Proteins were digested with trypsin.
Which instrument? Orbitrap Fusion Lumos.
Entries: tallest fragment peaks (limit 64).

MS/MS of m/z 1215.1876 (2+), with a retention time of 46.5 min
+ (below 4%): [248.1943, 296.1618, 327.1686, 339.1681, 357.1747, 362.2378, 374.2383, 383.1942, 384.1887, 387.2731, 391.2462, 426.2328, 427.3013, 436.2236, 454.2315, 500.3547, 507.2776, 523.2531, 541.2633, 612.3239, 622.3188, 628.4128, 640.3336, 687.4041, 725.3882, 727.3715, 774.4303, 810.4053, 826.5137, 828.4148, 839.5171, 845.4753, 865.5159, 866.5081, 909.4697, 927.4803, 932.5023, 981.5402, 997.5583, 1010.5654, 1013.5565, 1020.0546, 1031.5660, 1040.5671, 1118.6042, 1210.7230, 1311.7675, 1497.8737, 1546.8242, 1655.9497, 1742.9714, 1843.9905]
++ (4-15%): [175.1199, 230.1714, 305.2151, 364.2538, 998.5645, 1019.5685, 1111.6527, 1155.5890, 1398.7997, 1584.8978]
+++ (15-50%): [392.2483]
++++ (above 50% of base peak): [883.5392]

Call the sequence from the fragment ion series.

Precursor neutral mass is 2428.361 Da (m/z 1215.1876, charge state 2+).

Starting from water plus a proton (19.018), the y series reads from the C-terminus:
y1 175.1199: +156.1021 = R
y3 387.2731: +212.1532 = possibly L/I + V
y4 500.3547: +113.0816 = L/I
y5 628.4128: +128.0581 = Q
y7 826.5137: +198.1009 = possibly P + T
y8 883.5392: +57.0255 = G
y9 998.5645: +115.0253 = D
y10 1111.6527: +113.0882 = L/I
y11 1210.7230: +99.0703 = V
y12 1311.7675: +101.0445 = T
y13 1398.7997: +87.0322 = S
y14 1497.8737: +99.0740 = V
y15 1584.8978: +87.0241 = S
y16 1655.9497: +71.0519 = A
y17 1742.9714: +87.0217 = S
Whole peptide (MH+) minus the last y ion: 686.40 = an unresolved gap

The b series is read from the N-terminus and starts from a proton (1.007):
b1 392.2483: +391.2410 = S with the terminal +304.21
b? 687.4041: +295.1558 = an unresolved gap
b? 774.4303: +87.0262 = S
b? 845.4753: +71.0450 = A
b? 932.5023: +87.0270 = S
b? 1031.5660: +99.0637 = V
b? 1118.6042: +87.0382 = S
b? 1546.8242: +428.2200 = an unresolved gap

The steps fix (+304.21)-S[gap 295.1558]SASVSTVLDG[gap 198.1009]QL[gap 212.1532]R, where a mass stands for residues that they leave open. I and L are not distinguished.

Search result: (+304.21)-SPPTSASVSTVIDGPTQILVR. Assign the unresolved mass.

295.1558 = PPT (calculated 295.153)
198.1009 = PT (calculated 198.100)
212.1532 = LV (calculated 212.152)
Calculated mass 2428.350 Da; observed 2428.361 Da.

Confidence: almost certain, 99%
What each peak is: 175.12 = y1+, 387.27 = y3+, 500.35 = y4+, 628.41 = y5+, 826.51 = y7+, 883.54 = y8+, 998.56 = y9+, 1111.65 = y10+, 1210.72 = y11+, 1311.77 = y12+, 1398.80 = y13+, 1497.87 = y14+, 1584.90 = y15+, 1655.95 = y16+, 1742.97 = y17+, 1843.99 = y18+, 1019.57 = y20++, 392.25 = b1+, 687.40 = b4+, 774.43 = b5+, 845.48 = b6+, 932.50 = b7+, 1031.57 = b8+, 1118.60 = b9+, 1546.82 = b13+, 865.52 = y8-H2O+, 866.51 = y8-NH3+, 981.54 = y9-NH3+, 1010.57 = y20-H2O++, 1013.56 = b8-H2O+, 364.25 = a1+, 296.16 = int PPT, 327.17 = int PTQ, 383.19 = int PPTS, 384.19 = int GPTQ, 454.23 = int PPTSA, 541.26 = int PPTSAS, 305.22 = cleaved tag